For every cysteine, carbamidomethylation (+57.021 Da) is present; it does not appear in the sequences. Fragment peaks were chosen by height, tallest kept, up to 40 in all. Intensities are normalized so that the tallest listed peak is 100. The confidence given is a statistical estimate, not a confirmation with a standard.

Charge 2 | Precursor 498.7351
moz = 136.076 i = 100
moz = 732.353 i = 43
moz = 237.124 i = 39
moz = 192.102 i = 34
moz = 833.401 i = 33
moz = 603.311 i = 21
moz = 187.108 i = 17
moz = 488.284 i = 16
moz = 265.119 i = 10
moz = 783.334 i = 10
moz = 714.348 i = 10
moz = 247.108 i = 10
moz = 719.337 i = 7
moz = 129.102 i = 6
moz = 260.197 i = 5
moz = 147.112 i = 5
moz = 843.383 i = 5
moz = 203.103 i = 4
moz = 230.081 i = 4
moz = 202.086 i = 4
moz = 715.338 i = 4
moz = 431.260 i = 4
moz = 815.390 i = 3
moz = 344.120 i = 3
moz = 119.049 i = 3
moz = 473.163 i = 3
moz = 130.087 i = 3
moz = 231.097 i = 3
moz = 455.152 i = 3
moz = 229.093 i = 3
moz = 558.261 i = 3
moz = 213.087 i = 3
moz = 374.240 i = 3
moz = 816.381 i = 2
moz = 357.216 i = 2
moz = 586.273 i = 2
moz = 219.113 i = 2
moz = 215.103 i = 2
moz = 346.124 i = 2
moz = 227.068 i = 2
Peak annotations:
ion	m/z
y1	147.112
y2	260.197
y3	374.240
y4	431.260
y5	488.284
y6	603.311
y7	732.353
y8	833.401
b2	265.119
y1-H2O	129.102
y1-NH3	130.087
y3-NH3	357.216
y7-H2O	714.348
y8-H2O	815.390
y8-NH3	816.381
b2-H2O	247.108
a2	237.124
internal-TE-CO	203.103
internal-TE-H2O	213.087
internal-GGN	229.093
internal-TE	231.097
internal-DGGN	344.120
internal-TED	346.124
immonium Y	136.076
Suggested sequence: YTEDGGNLK
How sure: near certain
Mods: none; Chemical formula: C42H65N11O17; Calculated monoisotopic mass: 995.4560 Da; Mass error: -0.3 ppm; Matched intensity: 76%; Bond coverage: 8 of 8; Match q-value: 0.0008; Organism: Ramazzottius varieornatus; Precursor neutral mass: 995.456 Da; Order not shown by the fragments: none

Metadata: The study covers Ramazzottius varieornatus and Hypsibius exemplaris. Recorded for this sample: material: storage cells; treatment: starved 48 h. The digestion used trypsin. Instrument: Orbitrap Exploris 480; fragmentation: HCD.